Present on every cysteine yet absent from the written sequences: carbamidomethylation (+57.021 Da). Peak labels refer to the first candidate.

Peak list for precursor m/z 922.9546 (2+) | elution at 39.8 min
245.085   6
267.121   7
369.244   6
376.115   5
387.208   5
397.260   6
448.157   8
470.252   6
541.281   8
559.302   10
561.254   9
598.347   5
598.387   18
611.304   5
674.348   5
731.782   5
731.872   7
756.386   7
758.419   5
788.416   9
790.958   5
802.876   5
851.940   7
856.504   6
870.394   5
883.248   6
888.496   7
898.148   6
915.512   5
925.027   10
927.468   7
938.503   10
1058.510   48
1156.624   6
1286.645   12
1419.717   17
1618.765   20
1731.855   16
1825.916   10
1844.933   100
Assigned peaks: y(9) 1058.510, b(3) 387.208, b(4)-H2O 470.252, b(5)-H2O 541.281
Top hit: ILCTADIN[+0.9840]GQCPNVLR (confidence 25%) or ILCTADINGQCPN[+0.9840]VLR (confidence 10%) or other (confidence 65%)
Positional isomers that this scan does not fully resolve.
Measured neutral mass: 1843.895 Da

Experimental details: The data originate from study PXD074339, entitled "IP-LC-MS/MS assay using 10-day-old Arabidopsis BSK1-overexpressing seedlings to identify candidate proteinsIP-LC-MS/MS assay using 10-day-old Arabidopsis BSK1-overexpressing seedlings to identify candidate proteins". Source species: Arabidopsis thaliana. The sample: material: seedlings; time: 10 days; extract: anti-GFP immunoprecipitation. Digested with trypsin. Instrument = timsTOF Pro; fragmentation = CID.